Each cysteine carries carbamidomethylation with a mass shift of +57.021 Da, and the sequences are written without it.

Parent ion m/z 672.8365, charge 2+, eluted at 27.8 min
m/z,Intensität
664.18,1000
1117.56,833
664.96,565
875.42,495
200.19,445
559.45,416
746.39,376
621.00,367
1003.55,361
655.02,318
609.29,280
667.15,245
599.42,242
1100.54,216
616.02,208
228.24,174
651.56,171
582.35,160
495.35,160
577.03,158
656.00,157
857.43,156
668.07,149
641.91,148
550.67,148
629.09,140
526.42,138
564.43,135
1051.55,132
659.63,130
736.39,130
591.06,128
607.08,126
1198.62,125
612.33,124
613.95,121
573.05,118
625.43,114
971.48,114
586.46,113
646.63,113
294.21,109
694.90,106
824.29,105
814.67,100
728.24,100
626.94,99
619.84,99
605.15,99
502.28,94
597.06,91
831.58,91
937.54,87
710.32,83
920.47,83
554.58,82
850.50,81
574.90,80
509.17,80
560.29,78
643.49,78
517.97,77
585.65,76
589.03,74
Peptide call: NINKEHNSNFK
Confidence in the match: 99%
Theoretical neutral mass: 1343.6582 Da
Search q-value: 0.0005
Observed mass: 1343.658 Da
Order not fixed by the main ion series: none
Peak assignments:
* 200.19 = a2
* 228.24 = b2
* 294.21 = y2
* 495.35 = y4
* 502.28 = y8++
* 526.42 = b9++
* 559.45 = y9++
* 582.35 = b5-NH3
* 599.42 = b5
* 609.29 = y5
* 616.02 = y10++
* 664.18 = precursor-H2O++
* 736.39 = b6
* 746.39 = y6
* 850.50 = b7
* 857.43 = y7-H2O
* 875.42 = y7
* 920.47 = b8-NH3
* 937.54 = b8
* 1003.55 = y8
* 1051.55 = b9
* 1100.54 = y9-NH3
* 1117.56 = y9
* 1198.62 = b10

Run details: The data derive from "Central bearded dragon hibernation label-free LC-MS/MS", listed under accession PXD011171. The sample was obtained from Pogona vitticeps. The digest was prepared with trypsin. Spectra from Orbitrap Fusion Lumos. Fragment m/z values are accurate only to about 0.5.